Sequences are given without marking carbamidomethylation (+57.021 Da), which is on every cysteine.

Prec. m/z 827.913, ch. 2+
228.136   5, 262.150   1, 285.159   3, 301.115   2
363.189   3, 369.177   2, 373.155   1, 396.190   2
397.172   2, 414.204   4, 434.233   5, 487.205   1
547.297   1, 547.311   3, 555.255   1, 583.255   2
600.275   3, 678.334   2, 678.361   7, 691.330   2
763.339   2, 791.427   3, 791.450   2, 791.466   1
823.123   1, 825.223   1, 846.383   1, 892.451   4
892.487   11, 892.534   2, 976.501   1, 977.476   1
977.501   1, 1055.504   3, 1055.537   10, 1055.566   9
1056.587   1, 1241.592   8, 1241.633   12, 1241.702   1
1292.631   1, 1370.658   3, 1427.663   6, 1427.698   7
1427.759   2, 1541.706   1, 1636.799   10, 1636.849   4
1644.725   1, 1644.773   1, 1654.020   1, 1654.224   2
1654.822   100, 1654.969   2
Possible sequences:
1) INGEWYTIMLATDK, 0.99
Modified residues: none
Molecular formula: C75H115N17O23S
Calculated mass: 1653.8072 Da
Backbone bonds with an ion: 11 of 13
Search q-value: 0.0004
Observed mass: 1653.811 Da
Assignments:
228.14: b2
285.16: b3
301.12: int. NGE
363.19: y3
373.16: int. GEW
396.19: b4-H2O
397.17: b4-NH3
414.20: b4
434.23: y4
547.31: y5
583.26: b5-NH3
600.28: b5
678.36: y6
763.34: b6
791.43: y7
846.38: b7-H2O
892.49: y8
977.48: b8
1055.54: y9
1241.63: y10
1292.63: b11
1370.66: y11
1427.70: y12
1541.71: y13
1654.82: precursor

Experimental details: Sample source (organism): Mus musculus. Mouse urinary proteins analysed by semiquantitative LC-MS/MS on a TripleTOF 5600. The sample: material: urine. Digestion of the proteins employed trypsin. MS/MS acquired on TripleTOF 5600.